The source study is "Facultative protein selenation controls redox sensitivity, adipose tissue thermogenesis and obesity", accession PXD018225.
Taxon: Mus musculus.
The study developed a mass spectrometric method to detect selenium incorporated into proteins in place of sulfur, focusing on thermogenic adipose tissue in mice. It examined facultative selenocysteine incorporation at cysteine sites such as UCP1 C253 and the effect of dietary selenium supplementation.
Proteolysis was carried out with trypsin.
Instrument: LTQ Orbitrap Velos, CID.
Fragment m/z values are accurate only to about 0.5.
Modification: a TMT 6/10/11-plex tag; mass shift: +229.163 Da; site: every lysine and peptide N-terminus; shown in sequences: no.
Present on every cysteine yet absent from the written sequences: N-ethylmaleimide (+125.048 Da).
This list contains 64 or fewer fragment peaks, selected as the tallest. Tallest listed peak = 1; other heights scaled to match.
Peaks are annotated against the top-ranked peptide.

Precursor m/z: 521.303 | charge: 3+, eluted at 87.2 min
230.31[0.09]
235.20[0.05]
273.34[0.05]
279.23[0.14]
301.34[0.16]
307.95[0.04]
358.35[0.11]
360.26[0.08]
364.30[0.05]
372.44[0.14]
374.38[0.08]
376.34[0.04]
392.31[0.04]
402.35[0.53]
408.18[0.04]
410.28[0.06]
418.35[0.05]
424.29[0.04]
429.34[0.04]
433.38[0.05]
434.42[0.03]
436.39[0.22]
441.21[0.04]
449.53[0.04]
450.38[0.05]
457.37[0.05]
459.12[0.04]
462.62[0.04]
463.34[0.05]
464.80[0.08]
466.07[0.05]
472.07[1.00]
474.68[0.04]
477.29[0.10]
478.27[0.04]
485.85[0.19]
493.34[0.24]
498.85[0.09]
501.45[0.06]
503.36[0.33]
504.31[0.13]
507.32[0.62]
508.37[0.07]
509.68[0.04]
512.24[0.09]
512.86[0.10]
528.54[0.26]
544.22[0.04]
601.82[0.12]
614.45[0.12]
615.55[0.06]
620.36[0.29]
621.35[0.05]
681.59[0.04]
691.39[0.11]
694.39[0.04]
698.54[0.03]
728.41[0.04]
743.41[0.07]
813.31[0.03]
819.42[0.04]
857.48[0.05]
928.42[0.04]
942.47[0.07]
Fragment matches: 360.26 y3 +NAR | 507.32 y4 +F | 620.36 y5 +L | 691.39 y6 +A | 819.42 y7 +Q | 410.28 y7^2 | 301.34 b1 +A | 501.45 b3 +SL | 614.45 b4 +L | 743.41 b5 +E | 372.44 b5^2 | 436.39 b6^2 +Q | 472.07 b7^2 +A | 528.54 b8^2 +L | 601.82 b9^2 +F | 694.39 b11^2 +NA | 273.34 a1 | 508.37 y4 iso1 | 615.55 b4 iso1 | 621.35 y5 iso1
ID: ASLLEQALFNAR
ID confidence: confident
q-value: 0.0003
From protein: Microtubule-actin cross-linking factor 1, isoforms 6/7 (Macf1, Q69ZZ9)
Location: 1367-1378
Species: Mus musculus
Measured neutral mass: 1560.887 Da
Stretches of unproven order: S2-L3, N10-A11